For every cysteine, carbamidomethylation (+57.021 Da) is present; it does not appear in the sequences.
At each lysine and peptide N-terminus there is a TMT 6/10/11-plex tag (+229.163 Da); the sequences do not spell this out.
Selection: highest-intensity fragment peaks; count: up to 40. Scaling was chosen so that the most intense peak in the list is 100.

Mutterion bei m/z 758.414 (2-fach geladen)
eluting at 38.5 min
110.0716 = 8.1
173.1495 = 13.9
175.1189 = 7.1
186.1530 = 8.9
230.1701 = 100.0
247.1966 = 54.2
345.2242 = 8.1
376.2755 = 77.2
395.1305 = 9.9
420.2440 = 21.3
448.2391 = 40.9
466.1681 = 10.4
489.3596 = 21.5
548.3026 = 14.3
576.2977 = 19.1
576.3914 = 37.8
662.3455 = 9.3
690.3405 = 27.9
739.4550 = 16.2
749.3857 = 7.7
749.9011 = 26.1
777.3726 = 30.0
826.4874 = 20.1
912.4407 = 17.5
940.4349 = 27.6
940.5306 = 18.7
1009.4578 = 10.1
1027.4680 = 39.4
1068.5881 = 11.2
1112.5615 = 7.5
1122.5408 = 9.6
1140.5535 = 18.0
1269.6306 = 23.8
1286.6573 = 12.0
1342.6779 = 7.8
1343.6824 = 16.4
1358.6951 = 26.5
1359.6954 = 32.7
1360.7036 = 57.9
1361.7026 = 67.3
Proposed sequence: W(+31.99)QNSYSIK (confidence 0.90)
Elemental formula: C63[13C]8H108N14[15N]2O20; Theoretical neutral mass: 1514.8135 Da; Explained intensity: 62%; Bonds covered: 7 of 7; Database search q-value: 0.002; From protein: Ubiquitin-conjugating enzyme E2 variant 2 (Ube2v2, Q7M767); Neutral mass: 1514.813 Da; Order not fixed by the main ion series: none
Fragment ions:
- whole tag, 230.1701
- y1, 376.2755
- a1, 420.2440
- b1, 448.2391
- y2, 489.3596
- a2, 548.3026
- b2, 576.2977
- y3, 576.3914
- a3, 662.3455
- b3, 690.3405
- y4, 739.4550
- precursor-NH3++, 749.9011
- b4, 777.3726
- y5, 826.4874
- a5, 912.4407
- b5, 940.4349
- y6, 940.5306
- b6-H2O, 1009.4578
- b6, 1027.4680
- y7, 1068.5881
- a7, 1112.5615
- b7-H2O, 1122.5408
- b7, 1140.5535

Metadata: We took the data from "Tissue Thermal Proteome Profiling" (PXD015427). The sample was obtained from Rattus norvegicus. The peptides result from digestion with trypsin. Spectra were recorded on Q Exactive using HCD fragmentation.